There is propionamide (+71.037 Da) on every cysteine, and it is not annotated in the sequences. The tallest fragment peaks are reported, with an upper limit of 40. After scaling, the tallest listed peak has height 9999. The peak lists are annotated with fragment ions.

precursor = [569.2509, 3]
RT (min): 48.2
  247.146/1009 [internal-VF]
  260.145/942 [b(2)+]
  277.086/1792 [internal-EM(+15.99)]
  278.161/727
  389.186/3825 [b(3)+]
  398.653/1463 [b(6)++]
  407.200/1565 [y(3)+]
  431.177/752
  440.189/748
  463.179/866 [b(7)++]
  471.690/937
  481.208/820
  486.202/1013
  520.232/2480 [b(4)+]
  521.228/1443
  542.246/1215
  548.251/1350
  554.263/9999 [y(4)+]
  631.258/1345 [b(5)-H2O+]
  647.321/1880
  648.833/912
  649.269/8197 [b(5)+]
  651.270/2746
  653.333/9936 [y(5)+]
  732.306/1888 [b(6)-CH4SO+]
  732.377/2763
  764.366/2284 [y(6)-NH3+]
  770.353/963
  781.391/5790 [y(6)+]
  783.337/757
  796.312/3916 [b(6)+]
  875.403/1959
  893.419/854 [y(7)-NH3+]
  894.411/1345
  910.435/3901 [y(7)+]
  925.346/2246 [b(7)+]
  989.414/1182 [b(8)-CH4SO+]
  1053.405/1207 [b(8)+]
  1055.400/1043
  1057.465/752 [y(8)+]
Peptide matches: {"KMEMEM(+15.99)EQVFEMK": "near certain"}
Source protein: Septin-7 (SEPTIN7, Q16181); Organism: Homo sapiens

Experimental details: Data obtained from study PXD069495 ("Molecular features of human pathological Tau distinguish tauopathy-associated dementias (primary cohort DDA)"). The biological material was derived from Homo sapiens. Experimental condition: material: cerebral cortex; clinical group: chronic traumatic encephalopathy; extract: sarkosyl-insoluble fraction. Proteolysis: trypsin. Note that the instrument was timsTOF Pro.